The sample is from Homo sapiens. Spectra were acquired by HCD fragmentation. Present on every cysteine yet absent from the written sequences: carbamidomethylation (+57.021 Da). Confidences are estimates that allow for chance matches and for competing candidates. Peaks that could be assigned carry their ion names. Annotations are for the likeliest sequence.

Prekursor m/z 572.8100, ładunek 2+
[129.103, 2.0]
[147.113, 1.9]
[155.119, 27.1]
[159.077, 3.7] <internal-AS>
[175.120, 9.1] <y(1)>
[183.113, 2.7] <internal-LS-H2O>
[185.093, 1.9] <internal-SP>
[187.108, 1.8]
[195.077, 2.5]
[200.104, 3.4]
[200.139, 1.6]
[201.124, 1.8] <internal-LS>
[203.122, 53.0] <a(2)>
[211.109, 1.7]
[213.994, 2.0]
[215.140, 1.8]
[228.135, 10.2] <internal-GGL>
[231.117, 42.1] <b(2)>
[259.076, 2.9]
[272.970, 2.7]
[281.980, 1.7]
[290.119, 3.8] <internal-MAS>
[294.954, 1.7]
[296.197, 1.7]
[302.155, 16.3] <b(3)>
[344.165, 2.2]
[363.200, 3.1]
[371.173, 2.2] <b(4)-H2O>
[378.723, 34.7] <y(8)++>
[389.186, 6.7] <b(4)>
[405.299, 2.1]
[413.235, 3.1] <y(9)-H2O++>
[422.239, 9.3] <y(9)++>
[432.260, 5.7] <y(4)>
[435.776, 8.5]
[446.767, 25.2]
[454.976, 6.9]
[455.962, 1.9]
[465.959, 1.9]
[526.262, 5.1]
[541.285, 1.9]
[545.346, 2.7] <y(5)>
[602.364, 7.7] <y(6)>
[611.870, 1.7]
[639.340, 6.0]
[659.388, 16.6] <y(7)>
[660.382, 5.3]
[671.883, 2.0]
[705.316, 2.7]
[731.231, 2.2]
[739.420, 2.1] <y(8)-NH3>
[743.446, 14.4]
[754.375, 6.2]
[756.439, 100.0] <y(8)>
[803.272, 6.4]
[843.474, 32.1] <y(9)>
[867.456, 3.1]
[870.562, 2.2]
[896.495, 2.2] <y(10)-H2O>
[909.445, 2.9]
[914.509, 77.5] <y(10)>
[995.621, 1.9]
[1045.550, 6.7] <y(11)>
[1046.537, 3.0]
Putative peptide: VMASPGGLSAVR
Confidence: high
Molecular formula: C48H85N15O15S; Theoretical neutral mass: 1143.6070 Da; Share of listed intensity explained: 72%; From protein: Anillin (ANLN, Q9NQW6); Protein positions: 924-935; Species: Homo sapiens